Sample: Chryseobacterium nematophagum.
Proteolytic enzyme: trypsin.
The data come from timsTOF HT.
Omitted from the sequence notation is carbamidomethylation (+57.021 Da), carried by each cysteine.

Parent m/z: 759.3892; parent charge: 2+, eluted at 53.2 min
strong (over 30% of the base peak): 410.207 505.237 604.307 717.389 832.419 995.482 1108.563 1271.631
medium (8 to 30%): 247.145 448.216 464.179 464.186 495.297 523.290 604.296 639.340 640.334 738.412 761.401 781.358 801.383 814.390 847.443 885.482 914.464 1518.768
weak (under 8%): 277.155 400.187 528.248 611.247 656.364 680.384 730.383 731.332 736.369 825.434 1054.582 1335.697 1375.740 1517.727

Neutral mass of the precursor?
Mass (neutral) 1516.764 Da, computed as (m/z − 1.00728) × 2.

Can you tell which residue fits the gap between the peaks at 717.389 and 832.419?
Taking the difference yields 115.030, in agreement with aspartate (D), residue mass 115.027.

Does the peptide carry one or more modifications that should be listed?
Modifications to report: none.

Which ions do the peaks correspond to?
247.145 (b2+) | 277.155 (internal YL) | 410.207 (b3+) | 448.216 (y4+) | 495.297 (a4+) | 505.237 (y5+) | 523.290 (b4+) | 604.307 (y6+) | 717.389 (y7+) | 801.383 (b6+) | 832.419 (y8+) | 914.464 (b7+) | 995.482 (y9+) | 1108.563 (y10+) | 1271.631 (y11+)

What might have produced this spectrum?
* VFYLYDIVGGESR - 99%

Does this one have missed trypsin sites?
Zero missed sites.

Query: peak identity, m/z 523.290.
m/z 523.290 corresponds to b4+, i.e. the first 4 residues (VFYL), charge 1+.

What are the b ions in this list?
b2, b3, b4, b6 and b7.

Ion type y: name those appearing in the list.
y4, y5, y6, y7, y8, y9, y10 and y11.